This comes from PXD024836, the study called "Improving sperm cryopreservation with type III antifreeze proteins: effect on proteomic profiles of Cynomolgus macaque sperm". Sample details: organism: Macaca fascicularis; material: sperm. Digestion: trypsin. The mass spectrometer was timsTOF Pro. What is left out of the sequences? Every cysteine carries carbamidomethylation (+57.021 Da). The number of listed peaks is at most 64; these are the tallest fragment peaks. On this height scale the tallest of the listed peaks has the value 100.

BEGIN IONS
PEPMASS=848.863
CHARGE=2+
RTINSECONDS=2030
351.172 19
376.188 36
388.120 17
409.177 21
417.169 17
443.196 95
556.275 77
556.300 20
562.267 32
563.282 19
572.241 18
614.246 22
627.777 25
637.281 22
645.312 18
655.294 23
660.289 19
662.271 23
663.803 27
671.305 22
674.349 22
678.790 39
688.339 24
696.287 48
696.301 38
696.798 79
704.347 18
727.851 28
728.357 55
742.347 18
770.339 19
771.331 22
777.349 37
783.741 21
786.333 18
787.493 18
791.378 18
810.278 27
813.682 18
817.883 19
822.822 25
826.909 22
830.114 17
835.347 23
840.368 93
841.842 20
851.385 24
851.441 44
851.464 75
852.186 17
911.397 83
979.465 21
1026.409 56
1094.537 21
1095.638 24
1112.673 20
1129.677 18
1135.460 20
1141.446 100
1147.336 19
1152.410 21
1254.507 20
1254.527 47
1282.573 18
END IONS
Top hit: GTFHLDDGEYWSNR (confident)
Formula: C75H101N21O25
Intensity explained: 37%
Measured neutral mass: 1695.711 Da
Stretches of unproven order: G1-F3, G8-Y10, S12-R14
Annotated peaks:
y3: 376.188
y4: 562.267
y7: 911.397
y8: 1026.409
y9: 1141.446
y10: 1254.527
y10++: 627.777
y11++: 696.301
b4: 443.196
b5: 556.275
b6: 671.305
b7: 786.333
b10: 1135.460
precursor-NH3++: 840.368